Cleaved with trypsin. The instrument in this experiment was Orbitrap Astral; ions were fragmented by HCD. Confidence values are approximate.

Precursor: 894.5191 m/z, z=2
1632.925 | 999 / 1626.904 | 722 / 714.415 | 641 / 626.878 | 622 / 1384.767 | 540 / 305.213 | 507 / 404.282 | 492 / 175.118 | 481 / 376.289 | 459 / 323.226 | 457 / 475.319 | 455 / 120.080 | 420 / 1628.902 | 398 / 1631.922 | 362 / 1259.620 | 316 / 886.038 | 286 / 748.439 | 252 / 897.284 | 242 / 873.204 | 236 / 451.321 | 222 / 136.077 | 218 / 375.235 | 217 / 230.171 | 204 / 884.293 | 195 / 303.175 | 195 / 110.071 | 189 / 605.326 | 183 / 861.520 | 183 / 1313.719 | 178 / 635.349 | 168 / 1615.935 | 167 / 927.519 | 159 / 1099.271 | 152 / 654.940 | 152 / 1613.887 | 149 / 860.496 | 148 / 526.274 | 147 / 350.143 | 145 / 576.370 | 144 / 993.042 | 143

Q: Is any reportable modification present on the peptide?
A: Yes. To report: a TMTpro tag on the N-terminus and carbamidomethylation on C3.

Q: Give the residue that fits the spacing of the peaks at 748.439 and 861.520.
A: The match is leucine or isoleucine (L/I): gap 113.081, residue mass 113.084.

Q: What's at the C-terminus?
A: Arginine, i.e. R.

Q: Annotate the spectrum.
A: 175.118: y1, 375.235: y3, 714.415: y6, 927.519: y8, 1313.719: y11, 1384.767: y12, 404.282: b1, 475.319: b2, 635.349: b3, 748.439: b4, 861.520: b5, 376.289: a1, 305.213: whole tag

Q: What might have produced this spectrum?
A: [+304.2071]-VAC[+57.0215]LLNVPIESLR
Confidence: confident, 99%
Close rivals: -

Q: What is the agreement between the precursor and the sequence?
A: Theoretical m/z = 894.5223, thus error = -3.5 ppm.